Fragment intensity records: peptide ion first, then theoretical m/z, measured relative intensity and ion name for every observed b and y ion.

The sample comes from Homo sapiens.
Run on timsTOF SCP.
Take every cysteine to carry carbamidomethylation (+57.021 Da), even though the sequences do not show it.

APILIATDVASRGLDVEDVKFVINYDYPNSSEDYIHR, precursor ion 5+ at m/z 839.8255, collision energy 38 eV
609.281,100 <y10²⁺>
416.701,84 <y6²⁺>
395.265,75 <b4>
282.181,57 <b3>
579.386,54 <b6>
1006.459,53 <y8>
829.858,52 <y13²⁺>
748.326,44 <y12²⁺>
312.178,44 <y2>
503.733,41 <y8²⁺>
690.813,41 <y11²⁺>
588.325,39 <y4>
460.217,38 <y7²⁺>
703.352,34 <y5>
919.427,32 <y7>
508.349,29 <b5>
894.529,25 <b9>
747.420,24 <b15²⁺>
425.262,21 <y3>
633.364,19 <b13²⁺>
1217.555,18 <y10>
1120.502,16 <y9>
832.395,15 <y6>
795.461,13 <b8>

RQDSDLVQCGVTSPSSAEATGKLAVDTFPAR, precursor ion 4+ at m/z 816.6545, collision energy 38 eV
814.405,100 <b7>
591.325,67 <y5>
407.706,63 <b7²⁺>
715.337,61 <b6>
551.751,57 <b9²⁺>
580.262,53 <b10²⁺>
738.396,45 <y14²⁺>
680.320,40 <b12²⁺>
952.989,40 <y19²⁺>
805.420,39 <y7>
815.878,35 <b15²⁺>
1174.658,35 <y11>
1053.047,34 <y21²⁺>
942.464,33 <b8>
471.736,32 <b8²⁺>
602.253,32 <b5>
876.457,32 <y8>
989.541,32 <y9>
706.352,30 <y6>
403.214,29 <y7²⁺>
1003.513,29 <y20²⁺>
487.226,28 <b4>
723.836,27 <b13²⁺>
629.796,22 <b11²⁺>
773.915,20 <y15²⁺>
909.473,19 <y18²⁺>
817.431,13 <y16²⁺>
343.209,11 <y3>
490.277,6 <y4>

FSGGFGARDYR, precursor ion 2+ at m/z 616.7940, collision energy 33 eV
338.182,100 <y2>
453.209,74 <y3>
235.108,36 <b2>
349.151,27 <b4>
895.406,21 <b9>
941.459,21 <y8>
780.379,16 <b8>
737.369,6 <y6>
998.480,5 <y9>

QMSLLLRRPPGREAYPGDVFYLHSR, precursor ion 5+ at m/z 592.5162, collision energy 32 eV
512.294,100 <y4>
399.210,89 <y3>
499.800,50 <b8²⁺>
461.251,47 <y7²⁺>
262.151,46 <y2>
675.357,42 <y5>
256.651,41 <y4²⁺>
596.853,40 <b10²⁺>
347.138,39 <b3>
932.460,35 <y16²⁺>
460.222,29 <b4>
260.106,28 <b2>
686.391,27 <b6>
548.326,24 <b9²⁺>
411.716,22 <y6²⁺>
625.364,22 <b11²⁺>
855.423,20 <y14²⁺>
822.426,19 <y6>
842.492,13 <b7>
1142.605,10 <b20²⁺>

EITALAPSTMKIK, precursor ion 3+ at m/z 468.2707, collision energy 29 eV
519.332,100 <y4>
707.412,71 <y6>
402.736,53 <y7²⁺>
243.134,52 <b2>
438.255,47 <y8²⁺>
804.465,45 <y7>
388.292,42 <y3>
260.197,32 <y2>
415.219,31 <b4>
875.502,27 <y8>
620.380,24 <y5>

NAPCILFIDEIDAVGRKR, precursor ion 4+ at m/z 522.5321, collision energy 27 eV
401.238,100 <y7²⁺>
522.301,83 <y9²⁺>
457.780,75 <y8²⁺>
636.357,74 <y11²⁺>
709.891,72 <y12²⁺>
579.815,58 <y10²⁺>
343.725,55 <y6²⁺>
669.339,46 <b6>
443.171,42 <b4>
766.433,36 <y13²⁺>
816.407,33 <b7>
686.442,32 <y6>
556.255,29 <b5>
801.469,8 <y7>

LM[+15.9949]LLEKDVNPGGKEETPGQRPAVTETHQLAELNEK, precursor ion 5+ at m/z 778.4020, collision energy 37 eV
756.389,100 <y13²⁺>
374.211,72 <b3>
503.282,72 <y4>
430.233,71 <b7²⁺>
791.907,63 <y14²⁺>
261.127,62 <b2>
390.198,62 <y3>
958.528,57 <b8>
487.295,56 <b4>
770.906,54 <b14²⁺>
591.809,52 <y10²⁺>
816.446,50 <y7>
536.789,48 <b9²⁺>
541.285,40 <y9²⁺>
859.459,40 <b7>
632.325,32 <y5>
703.362,21 <y6>
944.505,10 <y8>
1072.571,10 <b9>

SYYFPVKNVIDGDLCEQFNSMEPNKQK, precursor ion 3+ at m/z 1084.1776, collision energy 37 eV
414.166,100 <b3>
614.362,89 <y5>
517.309,64 <y4>
876.906,26 <y14²⁺>
1075.520,21 <y9>

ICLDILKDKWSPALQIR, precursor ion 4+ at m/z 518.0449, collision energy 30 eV
349.221,100 <y6²⁺>
550.313,68 <b9²⁺>
416.262,61 <y3>
392.737,57 <y7²⁺>
274.122,53 <b2>
600.383,46 <y5>
615.317,43 <b5>
784.468,40 <y7>
288.203,39 <y2>
529.346,34 <y4>
671.385,30 <y11²⁺>
784.470,29 <y13²⁺>
697.436,28 <y6>

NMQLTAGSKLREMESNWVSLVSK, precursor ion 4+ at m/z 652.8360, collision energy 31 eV
533.329,100 <y5>
632.398,52 <y6>
466.237,43 <b9²⁺>
640.321,38 <y11²⁺>
839.435,35 <y14²⁺>
895.930,33 <b16²⁺>
374.149,31 <b3>
446.297,28 <y4>
333.213,28 <y3>
838.908,28 <b15²⁺>
487.233,27 <b4>
795.392,25 <b14²⁺>
818.477,20 <y7>
988.969,10 <b17²⁺>
234.145,5 <y2>

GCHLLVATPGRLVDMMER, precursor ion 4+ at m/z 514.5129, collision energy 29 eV
355.118,100 <b3>
553.776,91 <y9²⁺>
688.345,71 <y12²⁺>
376.200,64 <b7²⁺>
638.353,56 <b12²⁺>
291.147,54 <b5²⁺>
581.286,49 <b5>
737.879,48 <y13²⁺>
602.302,44 <y10²⁺>
566.242,44 <y4>
652.826,44 <y11²⁺>
681.269,44 <y5>
525.265,42 <y8²⁺>
751.392,41 <b7>
435.202,41 <y3>
468.202,38 <b4>
680.355,38 <b6>
304.162,33 <y2>
893.422,21 <y7>
780.338,14 <y6>

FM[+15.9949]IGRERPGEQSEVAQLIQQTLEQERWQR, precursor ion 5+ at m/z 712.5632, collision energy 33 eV
751.379,100 <y11²⁺>
767.359,89 <b13²⁺>
623.320,88 <y9²⁺>
323.183,77 <y4²⁺>
451.733,75 <y6²⁺>
516.255,72 <y7²⁺>
807.921,69 <y12²⁺>
816.894,64 <b14²⁺>
916.441,60 <b16²⁺>
687.350,54 <y10²⁺>
852.412,53 <b15²⁺>
906.461,50 <b7>
972.983,50 <b17²⁺>
928.492,46 <y14²⁺>
964.011,44 <y15²⁺>
864.463,39 <y13²⁺>
572.797,32 <y8²⁺>
489.257,15 <y3>

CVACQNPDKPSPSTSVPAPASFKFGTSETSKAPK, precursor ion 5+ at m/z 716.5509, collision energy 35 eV
244.166,100 <y2>
260.106,87 <b2>
841.941,87 <y16²⁺>
757.896,81 <y14²⁺>
576.798,80 <y11²⁺>
925.986,63 <y18²⁺>
913.414,57 <b17²⁺>
640.846,54 <y12²⁺>
1005.521,49 <y10>
331.143,48 <b3>
815.353,47 <b15²⁺>
733.276,45 <b6>
877.460,44 <y17²⁺>
677.798,42 <b12²⁺>
975.520,42 <y19²⁺>
315.203,41 <y3>
847.452,39 <y8>
491.174,38 <b4>
721.314,34 <b13²⁺>
631.377,32 <y6>
793.415,32 <y15²⁺>
424.230,27 <y8²⁺>
945.355,24 <b8>
760.420,21 <y7>
948.500,17 <y9>
1152.589,17 <y11>
619.233,8 <b5>